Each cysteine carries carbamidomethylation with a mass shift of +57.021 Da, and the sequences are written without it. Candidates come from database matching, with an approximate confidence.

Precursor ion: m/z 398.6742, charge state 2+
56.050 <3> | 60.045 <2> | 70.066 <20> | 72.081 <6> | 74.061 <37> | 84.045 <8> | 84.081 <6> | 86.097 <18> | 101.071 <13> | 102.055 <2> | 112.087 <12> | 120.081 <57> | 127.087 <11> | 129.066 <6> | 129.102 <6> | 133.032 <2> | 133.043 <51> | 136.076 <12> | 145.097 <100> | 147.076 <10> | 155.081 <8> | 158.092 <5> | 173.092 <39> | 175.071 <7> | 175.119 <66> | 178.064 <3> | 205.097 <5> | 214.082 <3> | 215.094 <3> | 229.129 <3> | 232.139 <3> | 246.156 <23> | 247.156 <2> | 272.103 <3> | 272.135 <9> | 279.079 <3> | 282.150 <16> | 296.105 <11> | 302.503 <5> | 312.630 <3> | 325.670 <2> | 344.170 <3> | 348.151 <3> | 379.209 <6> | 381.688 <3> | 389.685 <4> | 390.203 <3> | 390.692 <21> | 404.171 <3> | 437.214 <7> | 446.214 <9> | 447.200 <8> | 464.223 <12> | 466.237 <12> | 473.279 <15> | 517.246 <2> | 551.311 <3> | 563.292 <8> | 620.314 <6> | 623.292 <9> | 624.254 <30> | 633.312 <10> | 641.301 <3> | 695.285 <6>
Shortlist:
#1 TAGM(+15.99)NMR (about even)
#2 TAGMNM(+15.99)R (less likely)
Peaks accounted for (top candidate): a1 = 74.061, Imm-R-NH3 = 112.087, a2 = 145.097, b2-H2O = 155.081, y1-NH3 = 158.092, b2 = 173.092, y1 = 175.119, y5 2+ = 312.630, y6 2+ = 348.151, y5 = 624.254, y6 = 695.285

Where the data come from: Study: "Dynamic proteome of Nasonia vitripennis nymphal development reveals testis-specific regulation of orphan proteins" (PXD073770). Organism of origin: Nasonia vitripennis. Proteins were digested with trypsin. The measurements were made on Q Exactive HF.